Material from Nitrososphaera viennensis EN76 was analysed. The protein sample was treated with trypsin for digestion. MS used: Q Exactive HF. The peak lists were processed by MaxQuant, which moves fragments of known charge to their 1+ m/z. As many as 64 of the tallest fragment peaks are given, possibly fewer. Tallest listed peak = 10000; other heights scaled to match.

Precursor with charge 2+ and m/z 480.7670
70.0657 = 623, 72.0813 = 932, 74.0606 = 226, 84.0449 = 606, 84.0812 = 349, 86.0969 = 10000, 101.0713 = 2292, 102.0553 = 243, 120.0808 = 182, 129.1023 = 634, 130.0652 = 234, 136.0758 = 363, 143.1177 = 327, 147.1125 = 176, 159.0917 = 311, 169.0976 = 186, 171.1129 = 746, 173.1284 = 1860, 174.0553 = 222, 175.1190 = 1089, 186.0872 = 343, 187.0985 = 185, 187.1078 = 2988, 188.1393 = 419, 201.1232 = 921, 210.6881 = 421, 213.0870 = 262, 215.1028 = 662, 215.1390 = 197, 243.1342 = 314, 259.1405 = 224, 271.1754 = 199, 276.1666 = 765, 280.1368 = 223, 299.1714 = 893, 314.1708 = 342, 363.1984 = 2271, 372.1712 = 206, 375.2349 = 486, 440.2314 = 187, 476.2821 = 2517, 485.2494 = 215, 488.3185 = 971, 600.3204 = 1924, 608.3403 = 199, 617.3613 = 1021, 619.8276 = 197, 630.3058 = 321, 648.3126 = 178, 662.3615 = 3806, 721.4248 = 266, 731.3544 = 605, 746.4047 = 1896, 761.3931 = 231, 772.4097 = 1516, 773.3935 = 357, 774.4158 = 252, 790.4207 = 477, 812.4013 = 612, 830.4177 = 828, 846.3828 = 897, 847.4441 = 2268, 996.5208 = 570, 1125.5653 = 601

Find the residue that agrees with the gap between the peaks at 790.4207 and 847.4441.
The match is glycine (G): gap 57.0234, residue mass 57.0215.

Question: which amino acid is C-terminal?
Arginine [R].

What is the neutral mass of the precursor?
Using (m/z − 1.00728) × 2, the mass is 959.519 Da.

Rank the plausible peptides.
LGQWLSTR
Assignment confidence: high, 99%
Other candidates: none in contention

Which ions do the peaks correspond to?
Imm-T	74.0606
Imm-Q-NH3	84.0449
Imm-L/I	86.0969
Imm-Q	101.0713
a2+	143.1177
Imm-W	159.0917
b2+	171.1129
internal-LS-CO	173.1284
y1+	175.1190
internal-GQ	186.0872
internal-LS	201.1232
y2-NH3+	259.1405
a3+	271.1754
y2+	276.1666
b3+	299.1714
y3+	363.1984
y4+	476.2821
b4+	485.2494
y5+	662.3615
y6-H2O+	772.4097
y6-NH3+	773.3935
y6+	790.4207
y7-NH3+	830.4177
y7+	847.4441

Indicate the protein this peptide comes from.
ABC-1 domain-containing protein (NVIE_027970, A0A060HKN0), residues 92 to 99.

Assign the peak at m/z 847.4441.
That's y7+ at m/z 847.4441, in other words the last 7 residues (GQWLSTR), charge 1+.